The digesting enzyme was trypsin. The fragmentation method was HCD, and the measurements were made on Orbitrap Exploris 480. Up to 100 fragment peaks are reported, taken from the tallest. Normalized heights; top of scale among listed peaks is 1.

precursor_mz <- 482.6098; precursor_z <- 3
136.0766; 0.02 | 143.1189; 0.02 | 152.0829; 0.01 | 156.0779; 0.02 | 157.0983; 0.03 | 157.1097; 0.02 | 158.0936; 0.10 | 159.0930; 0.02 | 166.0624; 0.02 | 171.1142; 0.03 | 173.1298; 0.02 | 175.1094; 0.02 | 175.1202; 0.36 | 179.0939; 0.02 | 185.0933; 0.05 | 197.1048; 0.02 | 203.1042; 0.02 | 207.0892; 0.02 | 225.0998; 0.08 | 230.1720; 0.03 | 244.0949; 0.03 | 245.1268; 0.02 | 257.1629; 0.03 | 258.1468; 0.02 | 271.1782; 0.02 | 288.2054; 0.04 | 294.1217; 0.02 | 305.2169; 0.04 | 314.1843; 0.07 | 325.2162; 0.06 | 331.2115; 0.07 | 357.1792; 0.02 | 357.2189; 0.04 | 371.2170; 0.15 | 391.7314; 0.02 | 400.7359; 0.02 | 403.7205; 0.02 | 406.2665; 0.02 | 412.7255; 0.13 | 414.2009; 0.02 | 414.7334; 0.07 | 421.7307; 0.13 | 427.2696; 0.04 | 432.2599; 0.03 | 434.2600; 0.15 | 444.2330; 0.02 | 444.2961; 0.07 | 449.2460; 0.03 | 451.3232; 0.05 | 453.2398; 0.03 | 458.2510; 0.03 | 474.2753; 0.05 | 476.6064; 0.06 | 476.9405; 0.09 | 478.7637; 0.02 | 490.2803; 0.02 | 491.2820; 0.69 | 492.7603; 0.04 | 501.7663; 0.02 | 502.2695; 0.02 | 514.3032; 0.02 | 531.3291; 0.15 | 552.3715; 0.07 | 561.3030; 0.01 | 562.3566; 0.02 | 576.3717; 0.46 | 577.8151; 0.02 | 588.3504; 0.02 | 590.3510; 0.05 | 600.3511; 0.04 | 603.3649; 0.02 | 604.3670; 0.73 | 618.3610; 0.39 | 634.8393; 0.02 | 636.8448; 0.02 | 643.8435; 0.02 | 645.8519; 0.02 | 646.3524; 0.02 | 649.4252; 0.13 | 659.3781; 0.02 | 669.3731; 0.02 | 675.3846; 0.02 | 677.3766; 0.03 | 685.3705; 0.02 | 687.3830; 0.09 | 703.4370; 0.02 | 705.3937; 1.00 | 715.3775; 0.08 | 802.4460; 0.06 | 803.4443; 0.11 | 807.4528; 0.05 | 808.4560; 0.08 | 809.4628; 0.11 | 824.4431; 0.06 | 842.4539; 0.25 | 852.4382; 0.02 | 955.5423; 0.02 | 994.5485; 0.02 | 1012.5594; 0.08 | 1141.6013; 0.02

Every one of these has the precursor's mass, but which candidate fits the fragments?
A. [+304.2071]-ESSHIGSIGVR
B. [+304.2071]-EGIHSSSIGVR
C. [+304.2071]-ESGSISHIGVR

Selected: B, [+304.2071]-EGIHSSSIGVR. How many b and y ions match? 9 for A, 17 for B and 6 for C.

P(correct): 0.99
What each peak is: int GI-28 at 143.1189, int GV at 157.0983, y1-18 at 157.1097, y1-17 at 158.0936, int GI at 171.1142, y1 at 175.1202, int HS-28 at 197.1048, int HS-18 at 207.0892, int HS at 225.0998, y2-17 at 257.1629, int SIG at 258.1468, tag ion at 305.2169, y3-17 at 314.1843, y3 at 331.2115, int SIGV at 357.2189, b4^2 at 371.2170, a1 at 406.2665, y8-18^2 at 412.7255, b5^2 at 414.7334, y8^2 at 421.7307, y4-17 at 427.2696, b1 at 434.2600, y4 at 444.2961, b6-18^2 at 449.2460, b6^2 at 458.2510, parent-18^3 at 476.6064, parent-18^3+i at 476.9405, b2 at 491.2820, b7-18^2 at 492.7603, b7^2 at 501.7663, b7^2+i at 502.2695, y5-17 at 514.3032, y5 at 531.3291, a3 at 576.3717, b9-18^2 at 577.8151, y6-18 at 600.3511, b3 at 604.3670, y6 at 618.3610, y7-18 at 687.3830, y7 at 705.3937, y8-18 at 824.4431, y8 at 842.4539, y9 at 955.5423, y10-18 at 994.5485, y10 at 1012.5594